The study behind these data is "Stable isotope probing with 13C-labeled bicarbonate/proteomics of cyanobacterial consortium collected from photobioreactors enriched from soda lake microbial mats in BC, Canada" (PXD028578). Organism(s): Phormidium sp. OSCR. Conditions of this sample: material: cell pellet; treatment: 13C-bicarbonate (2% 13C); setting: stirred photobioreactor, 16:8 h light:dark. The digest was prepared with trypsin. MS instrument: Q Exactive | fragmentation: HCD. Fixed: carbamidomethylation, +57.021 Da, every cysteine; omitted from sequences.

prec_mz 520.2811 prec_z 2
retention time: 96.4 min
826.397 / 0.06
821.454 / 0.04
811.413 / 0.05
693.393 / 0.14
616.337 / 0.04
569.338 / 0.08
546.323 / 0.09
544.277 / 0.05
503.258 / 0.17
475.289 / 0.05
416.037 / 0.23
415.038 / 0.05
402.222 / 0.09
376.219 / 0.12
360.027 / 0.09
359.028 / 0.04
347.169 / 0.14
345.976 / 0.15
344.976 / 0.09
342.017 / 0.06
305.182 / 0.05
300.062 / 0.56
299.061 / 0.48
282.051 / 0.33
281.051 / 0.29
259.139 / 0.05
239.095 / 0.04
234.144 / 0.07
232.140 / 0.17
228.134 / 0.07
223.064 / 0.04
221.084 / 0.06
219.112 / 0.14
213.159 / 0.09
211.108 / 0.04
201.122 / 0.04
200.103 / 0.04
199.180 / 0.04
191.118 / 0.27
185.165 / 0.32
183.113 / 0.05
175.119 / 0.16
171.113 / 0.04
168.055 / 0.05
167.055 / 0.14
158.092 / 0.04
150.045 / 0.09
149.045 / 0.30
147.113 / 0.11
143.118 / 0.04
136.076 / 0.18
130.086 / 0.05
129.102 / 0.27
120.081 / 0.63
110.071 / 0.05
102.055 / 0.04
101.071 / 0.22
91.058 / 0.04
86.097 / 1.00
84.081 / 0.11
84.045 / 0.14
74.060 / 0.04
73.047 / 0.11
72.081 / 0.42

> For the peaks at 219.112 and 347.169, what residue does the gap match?
Observed difference: 128.057. Matching residue: glutamine (Q). Residue mass: 128.059.

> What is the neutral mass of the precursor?
1038.548 Da [(m/z − 1.00728) × 2].

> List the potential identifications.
{"FAQFAVAASK": "99%"}

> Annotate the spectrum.
72.08 -> immonium V, 84.05 -> immonium Q-NH3, 84.08 -> immonium K-NH3, 101.07 -> immonium Q, 120.08 -> immonium F, 129.10 -> y1-H2O, 130.09 -> y1-NH3, 147.11 -> y1, 191.12 -> a2, 219.11 -> b2, 234.14 -> y2, 305.18 -> y3, 347.17 -> b3, 376.22 -> y4, 402.22 -> y8-H2O++, 475.29 -> y5, 546.32 -> y6, 693.39 -> y7, 821.45 -> y8

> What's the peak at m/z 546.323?
The annotation at m/z 546.323 is y6, which stands for the last 6 residues (AVAASK), charge 1+.